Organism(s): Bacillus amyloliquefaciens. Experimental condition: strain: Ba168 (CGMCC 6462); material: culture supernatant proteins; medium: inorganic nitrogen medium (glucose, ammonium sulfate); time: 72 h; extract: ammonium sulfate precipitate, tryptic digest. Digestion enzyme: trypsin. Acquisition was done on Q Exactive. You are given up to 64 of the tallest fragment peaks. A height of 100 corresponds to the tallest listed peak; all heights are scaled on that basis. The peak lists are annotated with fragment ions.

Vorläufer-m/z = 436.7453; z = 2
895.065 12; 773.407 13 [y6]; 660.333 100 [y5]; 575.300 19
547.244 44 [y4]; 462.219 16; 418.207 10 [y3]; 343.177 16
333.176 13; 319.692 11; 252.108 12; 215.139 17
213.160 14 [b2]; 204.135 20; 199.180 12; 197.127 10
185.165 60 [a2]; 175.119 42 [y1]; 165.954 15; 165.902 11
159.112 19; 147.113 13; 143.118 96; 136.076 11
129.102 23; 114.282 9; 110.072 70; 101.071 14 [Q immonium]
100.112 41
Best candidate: VLLEQDR
Confidence: 99%
Could also be: n/a
Modified residues: none; Theoretical neutral mass: 871.4763 Da; Precursor error: -0.3 ppm; Share of listed intensity explained: 39%; Backbone bonds with an ion: 5 of 6; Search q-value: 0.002; Neutral mass: 871.476 Da; Order not shown by the fragments: Q5-D6